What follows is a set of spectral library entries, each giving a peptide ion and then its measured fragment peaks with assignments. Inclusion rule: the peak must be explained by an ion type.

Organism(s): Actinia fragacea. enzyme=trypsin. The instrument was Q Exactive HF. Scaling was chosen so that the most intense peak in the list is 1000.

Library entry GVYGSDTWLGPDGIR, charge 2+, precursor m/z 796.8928
[129.1017, 366] = a2+; [136.0751, 990] = imm Y;
[157.0962, 156] = b2+; [159.0908, 96] = imm W;
[175.1183, 136] = y1+; [221.0907, 96] = int. YG;
[288.1324, 62] = int. TW; [308.1227, 48] = int. YGS;
[320.1583, 69] = b3+; [345.2228, 435] = y3+;
[423.1499, 116] = int. YGSD; [557.3007, 189] = y5+;
[614.3218, 1000] = y6+; [727.4050, 576] = y7+;
[913.4830, 396] = y8+; [1014.5320, 280] = y9+;
[1129.5551, 178] = y10+; [1216.5859, 170] = y11+;
[1273.6107, 385] = y12+; [1436.6742, 130] = y13+
Probability correct: 0.99

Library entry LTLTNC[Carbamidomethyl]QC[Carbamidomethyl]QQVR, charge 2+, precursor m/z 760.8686
[101.0707, 323] = imm Q; [175.1181, 907] = y1+;
[187.1429, 498] = a2+; [197.1273, 378] = b2-H2O+;
[215.1379, 825] = b2+; [228.1334, 337] = int. QV;
[274.1862, 341] = y2+; [310.2109, 410] = b3-H2O+;
[402.2426, 315] = y3+; [530.3008, 291] = y4+;
[690.3298, 695] = y5+; [818.3860, 629] = y6+;
[978.4168, 967] = y7+; [1092.4589, 1000] = y8+;
[1193.5022, 901] = y9+; [1306.5934, 313] = y10+
Probability correct: 0.99

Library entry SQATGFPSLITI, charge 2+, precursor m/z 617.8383
[101.0709, 115] = imm Q; [120.0805, 347] = imm F;
[132.1014, 279] = y1+; [185.0913, 79] = int. PS;
[215.1381, 297] = y2-H2O+; [216.0969, 442] = b2+;
[233.1485, 1000] = y2+; [280.1643, 187] = int. PSL-H2O;
[287.1333, 117] = b3+; [298.1747, 295] = int. PSL;
[411.2583, 160] = int. PSLI; [574.2579, 174] = b6-H2O+;
[592.2691, 188] = b6+; [643.4005, 104] = y6+;
[758.3392, 159] = b8-H2O+; [871.4247, 99] = b9-H2O+;
[889.4376, 98] = b9+
Probability correct: 0.99